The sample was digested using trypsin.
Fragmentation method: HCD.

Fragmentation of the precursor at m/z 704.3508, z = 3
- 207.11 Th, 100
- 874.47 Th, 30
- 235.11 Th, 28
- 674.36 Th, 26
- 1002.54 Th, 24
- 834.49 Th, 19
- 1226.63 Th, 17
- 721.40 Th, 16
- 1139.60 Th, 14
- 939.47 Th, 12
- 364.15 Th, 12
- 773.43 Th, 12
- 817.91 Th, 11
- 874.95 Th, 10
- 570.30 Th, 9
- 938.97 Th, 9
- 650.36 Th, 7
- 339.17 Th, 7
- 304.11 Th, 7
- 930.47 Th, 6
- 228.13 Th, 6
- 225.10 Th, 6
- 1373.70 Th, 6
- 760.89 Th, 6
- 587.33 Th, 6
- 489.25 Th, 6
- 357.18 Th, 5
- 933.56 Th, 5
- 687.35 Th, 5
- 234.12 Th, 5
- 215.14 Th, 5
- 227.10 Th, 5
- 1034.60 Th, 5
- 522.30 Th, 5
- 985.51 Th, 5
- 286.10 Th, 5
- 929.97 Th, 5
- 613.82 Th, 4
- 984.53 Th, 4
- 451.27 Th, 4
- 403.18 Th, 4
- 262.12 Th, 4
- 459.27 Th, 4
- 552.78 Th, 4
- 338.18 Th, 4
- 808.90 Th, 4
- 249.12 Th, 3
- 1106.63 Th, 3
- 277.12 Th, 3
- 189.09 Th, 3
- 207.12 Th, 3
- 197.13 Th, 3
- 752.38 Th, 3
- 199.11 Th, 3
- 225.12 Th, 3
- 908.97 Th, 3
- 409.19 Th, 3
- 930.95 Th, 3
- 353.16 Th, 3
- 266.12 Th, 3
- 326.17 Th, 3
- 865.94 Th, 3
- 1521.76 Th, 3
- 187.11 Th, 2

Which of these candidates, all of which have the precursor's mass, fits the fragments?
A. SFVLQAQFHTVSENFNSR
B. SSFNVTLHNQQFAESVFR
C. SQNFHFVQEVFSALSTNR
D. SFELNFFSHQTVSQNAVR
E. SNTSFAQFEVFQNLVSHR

Select D (SFELNFFSHQTVSQNAVR). Count of matched b and y ions: 2 for A, 0 for B, 1 for C, 17 for D and 1 for E.

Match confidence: very strong
Annotated peaks: y4 (459.27), y5 (587.33), y6 (674.36), y7 (773.43), y8 (874.47), y9 (1002.54), y10 (1139.60), y10(2+) (570.30), y11 (1226.63), y11(2+) (613.82), y12 (1373.70), y12(2+) (687.35), y13(2+) (760.89), y14(2+) (817.91), y16(2+) (938.97), b2 (235.11), b3 (364.15), y9-H2O (984.53), y9-NH3 (985.51), y13-NH3(2+) (752.38), y14-H2O(2+) (808.90), y15-NH3(2+) (865.94), y16-H2O(2+) (929.97), a2 (207.11), internal-VS (187.11), internal-SH (225.10), internal-LN (228.13), internal-NF-CO (234.12), internal-FE-CO (249.12), internal-NF (262.12), internal-HQ (266.12), internal-FE (277.12), internal-ELN-H2O (339.17), internal-SHQ (353.16), internal-ELN (357.18), internal-NFF (409.19), y16-H2O(2+)+i (930.47), y16(2+)+i (939.47)
Likely also present: TSDVAGDGTTTATVLAQAIYR [z=3] - b2 (189.09), b3 (304.11), y2 (338.18), b4 (403.18), y3 (451.27), y4 (522.30), y5 (650.36), y6 (721.40), y7 (834.49), y8 (933.56), y9 (1034.60)